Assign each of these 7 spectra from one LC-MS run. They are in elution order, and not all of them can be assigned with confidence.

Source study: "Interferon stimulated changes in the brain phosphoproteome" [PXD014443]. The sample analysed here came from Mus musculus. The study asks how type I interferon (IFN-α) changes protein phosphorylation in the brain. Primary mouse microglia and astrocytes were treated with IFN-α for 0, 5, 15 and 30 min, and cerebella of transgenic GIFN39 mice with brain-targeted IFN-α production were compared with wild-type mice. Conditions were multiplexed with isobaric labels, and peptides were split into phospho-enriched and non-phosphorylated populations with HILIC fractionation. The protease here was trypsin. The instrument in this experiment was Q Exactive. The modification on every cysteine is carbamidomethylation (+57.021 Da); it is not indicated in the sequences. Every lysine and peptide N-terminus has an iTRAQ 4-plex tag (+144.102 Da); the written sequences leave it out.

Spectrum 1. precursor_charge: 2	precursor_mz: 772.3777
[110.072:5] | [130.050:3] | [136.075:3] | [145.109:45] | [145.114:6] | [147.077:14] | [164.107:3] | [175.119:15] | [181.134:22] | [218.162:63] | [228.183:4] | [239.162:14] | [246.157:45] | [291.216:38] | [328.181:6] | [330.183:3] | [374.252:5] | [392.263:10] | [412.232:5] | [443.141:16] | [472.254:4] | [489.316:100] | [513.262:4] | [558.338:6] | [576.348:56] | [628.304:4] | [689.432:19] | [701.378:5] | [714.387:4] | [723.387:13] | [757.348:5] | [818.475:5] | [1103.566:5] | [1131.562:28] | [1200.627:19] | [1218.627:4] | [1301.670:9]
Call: TPS[+79.9663]SEEISPTK
Confidence: likely
Lower-ranked matches: TPSS[+79.9663]EEISPTK [unlikely]
The fragments leave the site open.
Fragment matches (top candidate): 145.109 (cleaved tag), 218.162 (a_1), 246.157 (b_1), 291.216 (y_1), 374.252 (y_2-H2O), 392.263 (y_2), 412.232 (b_3-H3PO4), 489.316 (y_3), 558.338 (y_4-H2O), 576.348 (y_4), 628.304 (b_5-H3PO4), 689.432 (y_5), 723.387 (parent-H3PO4++), 757.348 (b_6-H3PO4), 818.475 (y_6), 1103.566 (y_9-H3PO4), 1200.627 (y_10-H3PO4)

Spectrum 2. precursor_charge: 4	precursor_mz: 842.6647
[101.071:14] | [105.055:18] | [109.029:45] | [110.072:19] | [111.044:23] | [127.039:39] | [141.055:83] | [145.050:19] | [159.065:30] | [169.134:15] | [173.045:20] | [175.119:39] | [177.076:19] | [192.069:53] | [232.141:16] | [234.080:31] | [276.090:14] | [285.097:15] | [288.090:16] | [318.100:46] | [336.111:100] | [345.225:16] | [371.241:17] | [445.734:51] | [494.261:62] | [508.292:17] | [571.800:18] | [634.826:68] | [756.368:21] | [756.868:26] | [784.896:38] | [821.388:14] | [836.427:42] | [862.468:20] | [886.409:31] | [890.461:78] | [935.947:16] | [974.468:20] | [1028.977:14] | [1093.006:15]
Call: RPQYSNPPVQGEVMEGADNQGAGEQGRPVR
Confidence: probable
Fragment matches: 101.071 (imm(Q)), 175.119 (y_1), 371.241 (y_3), 445.734 (b_6++), 494.261 (b_7++), 634.826 (y_12++), 756.368 (y_15++), 756.868 (y_15++ isotope), 862.468 (a_6), 886.409 (y_17++), 890.461 (b_6), 935.947 (y_18++), 1028.977 (y_20++), 1093.006 (y_21++)

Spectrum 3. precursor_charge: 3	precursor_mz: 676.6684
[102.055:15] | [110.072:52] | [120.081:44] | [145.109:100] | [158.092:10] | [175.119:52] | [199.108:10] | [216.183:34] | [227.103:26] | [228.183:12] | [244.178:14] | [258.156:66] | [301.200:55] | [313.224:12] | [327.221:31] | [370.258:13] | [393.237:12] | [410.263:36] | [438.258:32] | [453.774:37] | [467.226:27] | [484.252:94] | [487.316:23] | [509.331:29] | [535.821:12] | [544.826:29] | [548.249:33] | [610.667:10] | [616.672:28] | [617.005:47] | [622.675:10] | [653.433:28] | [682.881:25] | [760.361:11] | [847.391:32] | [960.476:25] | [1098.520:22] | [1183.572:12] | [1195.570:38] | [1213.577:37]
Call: VHKPS[+79.9663]SLSFEPEM[+15.9949]R
Confidence: possible
Lower-ranked matches: VHKPSS[+79.9663]LSFEPEM[+15.9949]R [unlikely]
The fragments leave the site open.
Fragment matches (top candidate): 102.055 (imm(E)), 110.072 (imm(H)), 120.081 (imm(F)), 145.109 (cleaved tag), 158.092 (y_1-NH3), 175.119 (y_1), 216.183 (a_1), 244.178 (b_1), 258.156 (y_2-CH4SO), 327.221 (b_3++), 453.774 (b_6-H3PO4++), 484.252 (y_4-CH4SO), 548.249 (y_4), 653.433 (b_3), 760.361 (y_6-CH4SO), 847.391 (y_7-CH4SO), 960.476 (y_8-CH4SO)

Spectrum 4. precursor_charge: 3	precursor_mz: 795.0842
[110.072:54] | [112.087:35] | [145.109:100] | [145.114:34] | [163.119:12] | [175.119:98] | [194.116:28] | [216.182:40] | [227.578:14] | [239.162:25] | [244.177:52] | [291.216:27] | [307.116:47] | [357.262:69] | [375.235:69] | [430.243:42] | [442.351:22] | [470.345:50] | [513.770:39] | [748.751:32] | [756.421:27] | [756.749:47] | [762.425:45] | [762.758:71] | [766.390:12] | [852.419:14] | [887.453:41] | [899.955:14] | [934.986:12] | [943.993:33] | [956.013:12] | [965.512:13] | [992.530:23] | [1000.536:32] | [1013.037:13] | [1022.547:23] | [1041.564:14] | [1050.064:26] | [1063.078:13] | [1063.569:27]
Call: VLLLEANRHS[+79.9663]PGPERDLSR
Confidence: probable
Fragment matches: 110.072 (imm(H)), 112.087 (imm(R-NH3)), 145.109 (cleaved tag), 175.119 (y_1), 216.182 (a_1), 244.177 (b_1), 357.262 (b_2), 375.235 (y_3), 442.351 (a_3), 470.345 (b_3), 513.770 (y_9++), 762.425 (parent-H3PO4+++), 762.758 (parent-H3PO4+++ isotope), 956.013 (b_16-H3PO4++)

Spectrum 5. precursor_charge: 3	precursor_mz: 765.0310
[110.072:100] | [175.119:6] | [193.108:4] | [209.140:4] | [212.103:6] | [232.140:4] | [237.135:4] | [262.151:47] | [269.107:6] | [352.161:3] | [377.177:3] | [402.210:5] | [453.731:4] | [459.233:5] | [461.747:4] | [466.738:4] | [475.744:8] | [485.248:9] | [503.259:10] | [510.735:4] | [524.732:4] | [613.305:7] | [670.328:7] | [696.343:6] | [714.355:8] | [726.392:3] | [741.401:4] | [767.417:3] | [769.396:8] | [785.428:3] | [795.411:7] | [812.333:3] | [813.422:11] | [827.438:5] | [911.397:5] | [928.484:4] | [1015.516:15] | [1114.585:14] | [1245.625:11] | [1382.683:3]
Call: STS[+79.9663]TPNVHMVSTTLHVDSR
Confidence: possible
Lower-ranked matches: STST[+79.9663]PNVHMVSTTLHVDSR [unlikely]; ST[+79.9663]STPNVHMVSTTLHVDSR [unlikely]; S[+79.9663]TSTPNVHMVSTTLHVDSR [unlikely]
The fragments leave the site open.
Fragment matches (top candidate): 110.072 (imm(H)), 175.119 (y_1), 209.140 (internal-VH-CO), 212.103 (internal-PN), 232.140 (b_1), 237.135 (internal-VH), 262.151 (y_2), 269.107 (internal-HM), 352.161 (internal-HVD), 377.177 (y_3), 402.210 (b_3-H3PO4), 475.744 (b_8-H3PO4++), 503.259 (b_4-H3PO4), 524.732 (b_8++), 613.305 (y_5), 714.355 (b_6-H3PO4), 726.392 (y_6), 812.333 (b_6), 813.422 (b_7-H3PO4), 827.438 (y_7), 911.397 (b_7), 928.484 (y_8), 1015.516 (y_9), 1114.585 (y_10), 1245.625 (y_11), 1382.683 (y_12)

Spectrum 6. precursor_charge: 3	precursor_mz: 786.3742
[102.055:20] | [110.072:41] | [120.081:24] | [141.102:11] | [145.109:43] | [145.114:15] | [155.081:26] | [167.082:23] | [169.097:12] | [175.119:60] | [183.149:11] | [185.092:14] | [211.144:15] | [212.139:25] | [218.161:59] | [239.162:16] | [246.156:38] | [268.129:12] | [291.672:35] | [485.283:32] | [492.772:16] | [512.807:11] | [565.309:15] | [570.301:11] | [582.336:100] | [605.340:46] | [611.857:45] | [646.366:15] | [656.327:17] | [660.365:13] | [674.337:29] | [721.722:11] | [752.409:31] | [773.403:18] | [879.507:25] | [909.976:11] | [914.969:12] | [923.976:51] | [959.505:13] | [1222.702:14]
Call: TPS[+79.9663]SEEIS[+79.9663]PTKFPGLYR
Confidence: possible
Lower-ranked matches: TPSS[+79.9663]EEIS[+79.9663]PTKFPGLYR [possible]
The fragments leave the site open.
Fragment matches (top candidate): 102.055 (imm(E)), 120.081 (imm(F)), 145.109 (cleaved tag), 175.119 (y_1), 218.161 (a_1), 246.156 (b_1), 512.807 (y_7++), 605.340 (y_5), 611.857 (y_9++), 646.366 (y_10-H3PO4++), 752.409 (y_6), 1222.702 (y_9)

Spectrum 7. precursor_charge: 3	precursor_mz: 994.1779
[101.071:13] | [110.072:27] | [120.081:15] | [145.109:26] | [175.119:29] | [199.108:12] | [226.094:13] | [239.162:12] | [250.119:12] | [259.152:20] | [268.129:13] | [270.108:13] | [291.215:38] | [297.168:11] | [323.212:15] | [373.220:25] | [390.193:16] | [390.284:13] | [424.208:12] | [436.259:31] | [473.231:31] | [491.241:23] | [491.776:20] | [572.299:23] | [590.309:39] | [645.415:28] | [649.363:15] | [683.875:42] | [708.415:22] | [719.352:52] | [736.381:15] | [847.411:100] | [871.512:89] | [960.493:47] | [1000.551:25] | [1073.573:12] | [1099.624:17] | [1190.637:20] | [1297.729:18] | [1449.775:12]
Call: NMTVEQLLTGSPTS[+79.9663]PTVEPEKPTR
Confidence: likely
Lower-ranked matches: NMTVEQLLTGS[+79.9663]PTSPTVEPEKPTR [unlikely]
The fragments leave the site open.
Fragment matches (top candidate): 101.071 (imm(Q)), 145.109 (cleaved tag), 175.119 (y_1), 199.108 (internal-PT), 259.152 (b_1), 323.212 (y_4++), 373.220 (y_3), 390.193 (b_2), 436.259 (y_6++), 473.231 (b_3-H2O), 491.241 (b_3), 491.776 (y_7-H2O++), 572.299 (b_4-H2O), 590.309 (b_4), 645.415 (y_4), 649.363 (y_10++), 683.875 (y_11-H3PO4++), 719.352 (b_5), 847.411 (b_6), 871.512 (y_6), 960.493 (b_7), 1000.551 (y_7), 1073.573 (b_8), 1099.624 (y_8), 1297.729 (y_10)